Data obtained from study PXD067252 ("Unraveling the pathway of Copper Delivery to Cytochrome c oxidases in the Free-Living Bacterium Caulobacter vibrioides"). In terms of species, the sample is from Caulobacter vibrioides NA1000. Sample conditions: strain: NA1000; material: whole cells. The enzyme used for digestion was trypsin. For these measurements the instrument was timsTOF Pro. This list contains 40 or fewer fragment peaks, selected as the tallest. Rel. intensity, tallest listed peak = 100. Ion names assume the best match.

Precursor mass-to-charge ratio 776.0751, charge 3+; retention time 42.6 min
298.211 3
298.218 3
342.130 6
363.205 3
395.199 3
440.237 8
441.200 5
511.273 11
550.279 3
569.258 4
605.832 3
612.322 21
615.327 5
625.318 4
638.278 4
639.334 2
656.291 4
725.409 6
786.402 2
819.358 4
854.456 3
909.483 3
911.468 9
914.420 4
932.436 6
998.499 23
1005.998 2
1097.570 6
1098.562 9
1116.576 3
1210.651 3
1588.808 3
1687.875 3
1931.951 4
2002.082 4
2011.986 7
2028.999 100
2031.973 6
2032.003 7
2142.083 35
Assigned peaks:
| m/z | ion |
|---|---|
| 440.237 | y4 |
| 511.273 | y5 +A |
| 612.322 | y6 +T |
| 725.409 | y7 +L |
| 363.205 | y7^2 |
| 854.456 | y8 +E |
| 911.468 | y9 +G |
| 998.499 | y10 +S |
| 1097.570 | y11 +V |
| 1210.651 | y12 +L |
| 605.832 | y12^2 |
| 1588.808 | y15 +QSY |
| 1687.875 | y16 +V |
| 1931.951 | y18 +DE |
| 2028.999 | y19 +P |
| 2142.083 | y20 +L |
| 298.211 | b3 +LAL |
| 639.334 | b6 +PDE |
| 786.402 | y15-17^2 |
| 2011.986 | y19-17 |
| 1005.998 | y19-18^2 |
| 342.130 | internal-PDE |
| 441.200 | internal-PDEV |
| 569.258 | internal-PDEVQ |
| 656.291 | internal-PDEVQS |
Leading candidate: LALPDEVQSYLVSGELTAGHAR
ID confidence: 99%
Mods: none; Chemical formula: C102H164N28O34; Precursor error: +3.0 ppm; Backbone bonds with an ion: 14 of 21; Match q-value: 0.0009; Protein match: Chromosome-partitioning protein ParB (parB, B8GW30); Location: 183-204; Taxon: Caulobacter vibrioides; Cleavage: one end was not made by the enzyme